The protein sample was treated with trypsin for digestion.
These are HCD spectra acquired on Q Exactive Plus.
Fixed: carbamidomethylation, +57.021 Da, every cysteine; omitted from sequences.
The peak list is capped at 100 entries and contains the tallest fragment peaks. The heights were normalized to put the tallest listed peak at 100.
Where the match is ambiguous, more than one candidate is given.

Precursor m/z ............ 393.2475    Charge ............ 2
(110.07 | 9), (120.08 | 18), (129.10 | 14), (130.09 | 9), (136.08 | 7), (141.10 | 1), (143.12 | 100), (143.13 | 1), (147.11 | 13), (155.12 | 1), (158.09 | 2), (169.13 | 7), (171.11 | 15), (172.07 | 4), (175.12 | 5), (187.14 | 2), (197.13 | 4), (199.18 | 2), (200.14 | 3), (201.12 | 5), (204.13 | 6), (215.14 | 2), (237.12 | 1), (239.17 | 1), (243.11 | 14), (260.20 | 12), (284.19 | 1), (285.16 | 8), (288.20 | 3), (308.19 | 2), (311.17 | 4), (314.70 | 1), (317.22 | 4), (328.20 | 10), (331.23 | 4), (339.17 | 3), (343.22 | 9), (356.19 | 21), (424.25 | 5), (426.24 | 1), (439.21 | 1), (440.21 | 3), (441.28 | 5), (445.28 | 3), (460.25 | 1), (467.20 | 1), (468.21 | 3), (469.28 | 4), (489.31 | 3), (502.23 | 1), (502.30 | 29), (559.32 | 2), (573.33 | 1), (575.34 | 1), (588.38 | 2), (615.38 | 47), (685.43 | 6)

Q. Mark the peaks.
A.
129.10 → y1-H2O
130.09 → y1-NH3
143.12 → a2
147.11 → y1
171.11 → b2
172.07 → GN internal
243.11 → GNA internal
260.20 → y2
284.19 → b3
285.16 → LGN internal
308.19 → y6++
331.23 → y3
356.19 → LGNA internal
445.28 → y4
502.30 → y5
615.38 → y6

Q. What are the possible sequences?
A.
1. GILGNAIK | 99%